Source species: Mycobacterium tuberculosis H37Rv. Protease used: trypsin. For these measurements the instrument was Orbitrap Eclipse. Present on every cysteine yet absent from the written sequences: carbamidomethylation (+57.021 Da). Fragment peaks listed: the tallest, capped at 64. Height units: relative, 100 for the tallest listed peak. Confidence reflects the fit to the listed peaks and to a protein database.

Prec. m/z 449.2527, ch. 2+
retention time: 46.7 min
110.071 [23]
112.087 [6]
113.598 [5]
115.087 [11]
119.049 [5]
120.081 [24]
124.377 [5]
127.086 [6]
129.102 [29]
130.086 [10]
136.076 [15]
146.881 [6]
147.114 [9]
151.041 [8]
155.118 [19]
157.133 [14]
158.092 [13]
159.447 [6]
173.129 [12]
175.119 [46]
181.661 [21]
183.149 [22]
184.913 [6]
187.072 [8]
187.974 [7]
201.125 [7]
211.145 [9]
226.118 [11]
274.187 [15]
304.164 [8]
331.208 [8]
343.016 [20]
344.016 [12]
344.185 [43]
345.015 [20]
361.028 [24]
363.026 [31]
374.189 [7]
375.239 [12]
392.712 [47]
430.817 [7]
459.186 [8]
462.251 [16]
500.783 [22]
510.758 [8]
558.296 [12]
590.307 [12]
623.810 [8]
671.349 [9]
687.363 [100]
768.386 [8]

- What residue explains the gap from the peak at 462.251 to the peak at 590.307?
  The separation is 128.056, consistent with glutamine (Q) at residue mass 128.059.

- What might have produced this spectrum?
  1. LPPQMVGR [confident]

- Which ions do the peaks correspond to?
  y6 687.363, y7^2+ 392.712, y1 175.119, y6^2+ 344.185, a2 183.149, y4 462.251, y1-NH3 158.092, y5 590.307, b2 211.145, y3 331.208, immonium R-NH3 112.087

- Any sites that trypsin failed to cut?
  The peptide contains none.

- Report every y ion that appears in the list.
  y1, y3, y4, y5, y6 and y7.

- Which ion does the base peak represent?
  Ion y6 is the peak at m/z 687.363: the last 6 residues (PQMVGR), charge 1+.